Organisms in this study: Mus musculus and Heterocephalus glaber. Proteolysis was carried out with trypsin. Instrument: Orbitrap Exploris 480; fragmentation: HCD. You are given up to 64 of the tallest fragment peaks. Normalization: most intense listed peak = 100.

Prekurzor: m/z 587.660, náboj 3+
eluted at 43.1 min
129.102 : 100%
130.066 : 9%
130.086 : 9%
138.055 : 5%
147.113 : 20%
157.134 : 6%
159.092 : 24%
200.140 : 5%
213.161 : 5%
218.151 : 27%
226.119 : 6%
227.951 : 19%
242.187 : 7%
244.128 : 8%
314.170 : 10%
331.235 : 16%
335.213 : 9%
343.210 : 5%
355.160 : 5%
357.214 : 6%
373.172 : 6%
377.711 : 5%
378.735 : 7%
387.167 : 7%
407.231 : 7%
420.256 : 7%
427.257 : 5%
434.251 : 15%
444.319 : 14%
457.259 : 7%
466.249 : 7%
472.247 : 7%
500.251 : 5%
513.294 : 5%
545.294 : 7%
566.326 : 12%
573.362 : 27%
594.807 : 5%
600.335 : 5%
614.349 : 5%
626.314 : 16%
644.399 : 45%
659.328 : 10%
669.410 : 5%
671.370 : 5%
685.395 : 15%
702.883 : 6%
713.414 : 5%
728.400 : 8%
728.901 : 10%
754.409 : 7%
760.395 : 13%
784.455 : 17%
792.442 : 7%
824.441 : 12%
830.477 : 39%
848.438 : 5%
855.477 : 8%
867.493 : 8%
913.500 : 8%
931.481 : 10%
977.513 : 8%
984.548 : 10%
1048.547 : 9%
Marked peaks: 147.11 -> y1, 218.15 -> y2, 331.24 -> y3, 444.32 -> y4, 573.36 -> y5, 644.40 -> y6, 830.48 -> y7, 977.51 -> y8, 1048.55 -> y9, 702.88 -> y12 2+, 760.40 -> y13 2+, 824.44 -> y14 2+, 242.19 -> b2, 357.21 -> b3, 614.35 -> b5, 713.41 -> b6, 784.46 -> b7, 931.48 -> b8, 466.25 -> b8 2+, 594.81 -> b10 2+, 659.33 -> b11 2+, 129.10 -> y1-H2O, 130.09 -> y1-NH3, 200.14 -> y2-H2O, 407.23 -> y7-NH3 2+, 984.55 -> y9-CH4SO, 728.40 -> y13-CH4SO 2+, 792.44 -> y14-CH4SO 2+, 867.49 -> b8-CH4SO, 566.33 -> parent-CH4SO 3+, 244.13 -> internal KD, 314.17 -> internal AEI, 355.16 -> internal DKE-H2O, 373.17 -> internal DKE, 387.17 -> internal WAE, 427.26 -> internal AEIL, 500.25 -> internal WAEI, 159.09 -> Imm-W, 728.90 -> y13-CH4SO 2+ isotope
Best match: LKDKEVAM(+15.99)WAEILAK
Confidence: confident
Runners-up: none
Molecular formula: C80H133N19O23S; Cleavages seen: 13 of 14; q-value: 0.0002; Observed mass: 1759.958 Da; Residues whose order the peaks leave open: K4-E5